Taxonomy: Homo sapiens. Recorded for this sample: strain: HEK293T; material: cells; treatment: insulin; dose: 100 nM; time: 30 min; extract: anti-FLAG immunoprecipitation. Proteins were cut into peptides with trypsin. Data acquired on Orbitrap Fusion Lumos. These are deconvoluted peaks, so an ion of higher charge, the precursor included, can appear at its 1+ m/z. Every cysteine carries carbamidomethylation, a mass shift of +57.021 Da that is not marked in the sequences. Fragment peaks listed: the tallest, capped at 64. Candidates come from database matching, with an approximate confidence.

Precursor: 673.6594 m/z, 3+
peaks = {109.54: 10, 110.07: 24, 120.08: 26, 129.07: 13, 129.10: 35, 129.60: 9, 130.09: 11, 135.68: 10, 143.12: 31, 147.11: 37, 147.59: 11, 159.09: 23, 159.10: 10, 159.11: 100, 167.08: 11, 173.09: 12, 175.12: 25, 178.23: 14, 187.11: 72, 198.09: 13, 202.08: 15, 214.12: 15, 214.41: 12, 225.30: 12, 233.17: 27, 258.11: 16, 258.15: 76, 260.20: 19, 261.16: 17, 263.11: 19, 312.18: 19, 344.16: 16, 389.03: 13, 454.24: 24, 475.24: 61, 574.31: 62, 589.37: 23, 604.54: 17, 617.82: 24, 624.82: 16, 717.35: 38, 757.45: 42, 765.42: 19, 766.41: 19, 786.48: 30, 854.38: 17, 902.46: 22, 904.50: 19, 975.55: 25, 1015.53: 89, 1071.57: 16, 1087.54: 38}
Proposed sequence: SVAVGAEENM[+15.9949]NDIVVYHR [0.90]
Mods: oxidation on M10; Formula: C85H135N25O30S; Mass error: +1.8 ppm; Bonds covered: 8 of 17; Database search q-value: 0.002; From protein: KN motif and ankyrin repeat domain-containing protein 1 (KANK1, Q14678); Organism: Homo sapiens; Order not fixed by the main ion series: S1-V2, V4-M10, N11-D12, I13-V14
Annotated peaks:
159.11	a2
1015.53	y8
258.15	b3
187.11	b2
574.31	y4
475.24	y3
786.48	y6
175.12	y1
110.07	H immonium
312.18	y2
129.07	int. GA